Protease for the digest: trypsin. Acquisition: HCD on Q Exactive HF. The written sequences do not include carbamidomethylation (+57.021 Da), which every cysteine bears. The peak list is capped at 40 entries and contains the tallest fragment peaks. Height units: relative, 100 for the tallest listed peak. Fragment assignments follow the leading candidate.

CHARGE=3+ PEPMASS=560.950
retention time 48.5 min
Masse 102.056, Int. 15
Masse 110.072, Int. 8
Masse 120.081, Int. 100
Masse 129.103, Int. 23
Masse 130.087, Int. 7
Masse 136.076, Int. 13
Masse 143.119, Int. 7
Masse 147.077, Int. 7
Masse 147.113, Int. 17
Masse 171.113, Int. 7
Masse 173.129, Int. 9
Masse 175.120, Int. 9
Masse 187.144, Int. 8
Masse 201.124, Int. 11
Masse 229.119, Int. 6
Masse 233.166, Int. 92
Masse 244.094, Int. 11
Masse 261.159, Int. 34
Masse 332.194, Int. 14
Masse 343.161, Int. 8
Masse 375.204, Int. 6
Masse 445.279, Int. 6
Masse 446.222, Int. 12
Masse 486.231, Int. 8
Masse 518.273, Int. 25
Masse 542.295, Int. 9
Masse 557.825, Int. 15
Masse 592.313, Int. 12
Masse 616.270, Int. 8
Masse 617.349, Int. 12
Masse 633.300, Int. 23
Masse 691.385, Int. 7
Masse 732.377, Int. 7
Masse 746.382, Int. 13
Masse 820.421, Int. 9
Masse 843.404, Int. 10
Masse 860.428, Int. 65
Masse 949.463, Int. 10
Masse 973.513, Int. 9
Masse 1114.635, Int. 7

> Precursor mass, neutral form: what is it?
It is 1679.828 Da, since (m/z − 1.00728) × 3 gives that value.

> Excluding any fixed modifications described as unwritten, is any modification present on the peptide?
Yes, the peptide is modified: oxidation on M10.

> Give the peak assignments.
imm. E = 102.06, imm. F = 120.08, y1-H2O+ = 129.10, y1-NH3+ = 130.09, y1+ = 147.11, y4+ = 445.28, b4+ = 486.23, y5+ = 592.31, b5-NH3+ = 616.27, b5+ = 633.30, y6+ = 691.39, b6+ = 732.38, y7+ = 820.42, b7-H2O+ = 843.40, y8+ = 949.46

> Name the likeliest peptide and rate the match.
KQDNFVEEVM(+15.99)AQVK
Confidence: 99%